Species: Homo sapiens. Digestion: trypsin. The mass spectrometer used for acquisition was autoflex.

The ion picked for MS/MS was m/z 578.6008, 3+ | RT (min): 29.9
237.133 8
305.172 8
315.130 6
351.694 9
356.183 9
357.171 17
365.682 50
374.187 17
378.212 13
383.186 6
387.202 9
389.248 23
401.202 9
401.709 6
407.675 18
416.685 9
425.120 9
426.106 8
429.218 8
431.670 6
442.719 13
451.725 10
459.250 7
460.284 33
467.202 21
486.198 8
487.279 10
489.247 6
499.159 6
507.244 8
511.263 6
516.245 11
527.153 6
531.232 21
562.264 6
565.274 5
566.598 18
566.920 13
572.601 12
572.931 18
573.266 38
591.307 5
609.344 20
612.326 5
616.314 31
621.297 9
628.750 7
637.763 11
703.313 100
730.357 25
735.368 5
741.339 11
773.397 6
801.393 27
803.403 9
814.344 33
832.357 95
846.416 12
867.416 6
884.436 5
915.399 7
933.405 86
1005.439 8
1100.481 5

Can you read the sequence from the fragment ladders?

The precursor at m/z 578.6008 with charge 3+ has a neutral mass of 1732.781 Da.

y-ion series, C-terminus onward, starting at 19.018 (water plus a proton):
y? 389.248: +370.230 = a gap that this step does not resolve
y? 460.284: +71.036 = A
y? 703.313: +243.029 = Y(+79.97)
y? 832.357: +129.044 = E
y? 933.405: +101.048 = T
Mass difference, last y ion to MH+: 800.38 = a gap that this step does not resolve

Series: b; read from: N-terminus; start: a proton (1.007):
b2 237.133: +236.126 = a gap that could be H + V
b3 374.187: +137.054 = H
b4 487.279: +113.092 = L/I
b5 616.314: +129.035 = E
b6 730.357: +114.043 = N
b7 801.393: +71.036 = A

These singly charged ions give only part of the sequence: [gap 236.126]HLENATEY[Phospho]A[gap 370.230]. Read L as L or I.

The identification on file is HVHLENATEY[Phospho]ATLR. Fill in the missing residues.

HV weighs 236.127, for the gap of 236.126.
TLR weighs 370.233, for the gap of 370.230.
Calculated mass 1732.793 Da; observed 1732.781 Da.

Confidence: very strong, 99%
Annotation:
  703.31 y5
  832.36 y6
  933.41 y7
  365.68 b6++
  814.34 y6-H2O
  460.28 y4
  616.31 b5
  801.39 b7
  730.36 b6
  389.25 y3
  467.20 y7++
  407.68 y6-H2O++
  572.93 parent-NH3+++
  374.19 b3
  357.17 b6-NH3++
  442.72 b8-H2O++
  572.60 parent-H2O+++
  516.25 b9++
  637.76 b10++
  451.73 b8++
  487.28 b4
  416.69 y6++
  401.20 b7++
  356.18 b3-H2O
  507.24 b9-H2O++
  237.13 b2
  628.75 b10-H2O++
  915.40 y7-H2O
  315.13 ENA internal
  773.40 a7
  884.44 b8-H2O
  1100.48 y9-H2O